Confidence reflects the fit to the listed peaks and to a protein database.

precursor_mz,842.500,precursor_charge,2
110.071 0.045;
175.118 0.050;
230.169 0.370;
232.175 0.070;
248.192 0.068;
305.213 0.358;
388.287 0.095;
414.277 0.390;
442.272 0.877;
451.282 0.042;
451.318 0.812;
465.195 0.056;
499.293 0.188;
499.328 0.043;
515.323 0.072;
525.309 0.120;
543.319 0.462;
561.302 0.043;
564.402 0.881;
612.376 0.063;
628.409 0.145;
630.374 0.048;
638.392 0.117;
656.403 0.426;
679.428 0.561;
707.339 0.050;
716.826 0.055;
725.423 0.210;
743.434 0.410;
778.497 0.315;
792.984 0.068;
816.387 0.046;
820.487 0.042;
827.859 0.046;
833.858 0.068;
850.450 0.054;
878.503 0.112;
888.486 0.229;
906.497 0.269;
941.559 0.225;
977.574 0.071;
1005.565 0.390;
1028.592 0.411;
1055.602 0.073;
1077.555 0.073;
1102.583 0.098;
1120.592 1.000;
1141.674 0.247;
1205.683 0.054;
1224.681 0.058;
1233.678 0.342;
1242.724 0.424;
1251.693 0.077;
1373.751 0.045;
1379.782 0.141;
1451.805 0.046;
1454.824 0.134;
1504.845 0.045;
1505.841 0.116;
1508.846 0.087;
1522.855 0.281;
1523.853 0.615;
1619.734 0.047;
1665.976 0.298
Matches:
1. [TMTpro]-HTLSYVDIK[TMTpro], near certain, 99%
Mods: a TMTpro tag on the N-terminus and a TMTpro tag on K9
Source protein: Succinate dehydrogenase [ubiquinone] flavoprotein subunit, mitochondrial (Sdha, Q8K2B3)
Position in protein: 625-633
Protein's organism: Mus musculus
Residues whose order the peaks leave open: none
Fragment ions: 1120.592 b(7) | 564.402 y(2) | 442.272 b(1) | 451.318 y(1) | 679.428 y(3) | 543.319 b(2) | 656.403 b(3) | 1242.724 y(8) | 1028.592 y(6) | 743.434 b(4) | 1005.565 b(6) | 414.277 a(1) | 305.213 whole tag | 1233.678 b(8) | 778.497 y(4) | 906.497 b(5) | 1141.674 y(7) | 888.486 b(5)-18 | 941.559 y(5) | 725.423 b(4)-18 | 628.409 a(3) | 525.309 b(2)-18 | 638.392 b(3)-18 | 878.503 a(5) | 1102.583 b(7)-18 | 515.323 a(2) | 977.574 a(6) | 465.195 internal SYVD | 1205.683 a(8) | 110.071 imm H

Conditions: The origin of the sample is Mus musculus. Sample details: strain: C57BL/6J; genotype: wild type; mixed in run: ages 6, 15, 24 and 30 months. Digest: trypsin. Recorded on Orbitrap Fusion Lumos.